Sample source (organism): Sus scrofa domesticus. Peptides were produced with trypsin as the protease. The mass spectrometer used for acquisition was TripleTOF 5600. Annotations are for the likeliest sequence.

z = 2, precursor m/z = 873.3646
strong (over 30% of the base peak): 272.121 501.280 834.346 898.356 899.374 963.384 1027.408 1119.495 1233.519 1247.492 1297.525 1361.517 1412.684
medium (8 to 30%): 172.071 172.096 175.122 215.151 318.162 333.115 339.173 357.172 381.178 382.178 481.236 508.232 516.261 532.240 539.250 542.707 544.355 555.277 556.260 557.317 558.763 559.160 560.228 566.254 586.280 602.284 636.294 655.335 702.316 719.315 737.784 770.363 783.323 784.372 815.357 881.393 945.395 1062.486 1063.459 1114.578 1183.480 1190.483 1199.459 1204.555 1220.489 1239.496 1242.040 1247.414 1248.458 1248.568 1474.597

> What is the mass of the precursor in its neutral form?
Applying (m/z − 1.00728) × 2 yields 1744.715 Da.

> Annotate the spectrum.
y(1)	175.122
b(3)	272.121
b(5)-H2O	481.236
y(3)	508.232
b(6)-NH3	539.250
y(5)	636.294
b(7)-NH3	702.316
y(6)	783.323
y(7)	898.356
b(9)-H2O	945.395
y(8)	1027.408
y(10)-CH4SO	1183.480
y(9)	1190.483
b(12)-H2O	1220.489
y(10)	1247.492
y(11)-CH4SO	1297.525
y(11)	1361.517
y(12)	1474.597

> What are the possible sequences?
AAELNGYEDM(ox)GAM(ox)WR
Chance of being right: 99%

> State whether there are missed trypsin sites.
The peptide contains none.

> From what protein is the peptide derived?
Angiotensin-converting enzyme (LOC100515049, A0A5G2RC85), residues 210 to 224 (other genes whose proteins hold it: 9).

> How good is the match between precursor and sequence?
The calculated m/z comes out at 873.3665, for an error of -2.2 ppm.

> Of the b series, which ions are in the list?
b3.